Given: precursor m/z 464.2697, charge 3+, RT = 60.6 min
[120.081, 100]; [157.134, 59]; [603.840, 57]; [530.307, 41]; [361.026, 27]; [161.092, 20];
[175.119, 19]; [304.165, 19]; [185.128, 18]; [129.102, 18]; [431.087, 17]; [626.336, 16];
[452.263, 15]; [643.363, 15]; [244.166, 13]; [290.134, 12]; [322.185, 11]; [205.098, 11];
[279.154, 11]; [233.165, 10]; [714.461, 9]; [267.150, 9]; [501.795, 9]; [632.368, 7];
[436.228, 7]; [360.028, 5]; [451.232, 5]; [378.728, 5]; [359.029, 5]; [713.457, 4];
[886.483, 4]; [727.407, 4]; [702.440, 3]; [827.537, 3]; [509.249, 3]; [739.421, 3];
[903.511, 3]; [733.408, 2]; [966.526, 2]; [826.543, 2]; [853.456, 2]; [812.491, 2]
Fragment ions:
y1 +R	175.119
y5	643.363
y5++	322.185
y6++ +I	378.728
y7 +F	903.511
y7++	452.263
y8++ +V	501.795
y9++ +G	530.307
y10++ +F	603.840
b2 +AL	185.128
y5-NH3	626.336
y6-NH3	739.421
y7-NH3	886.483
a2	157.134
internal FG	205.098
internal FGV	304.165
internal FGVF	451.232
Imm-F	120.081
Candidates:
1. ALFGVFIPSQRR	0.99
Formula: C65H103N19O15; Share of listed intensity explained: 67%; Bond coverage: 7 of 11; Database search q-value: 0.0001; Organism: Mus musculus; Observed mass: 1389.787 Da; Order taken from the database: A1-L2, P8-R11

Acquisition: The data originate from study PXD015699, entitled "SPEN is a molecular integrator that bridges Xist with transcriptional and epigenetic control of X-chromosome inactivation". The sample was taken from Mus musculus. Recorded for this sample: material: nuclear extract; extract: GFP-trap immunoprecipitate. The proteins were cleaved with trypsin. Tandem mass spectra were obtained on Q Exactive HF-X by means of HCD fragmentation.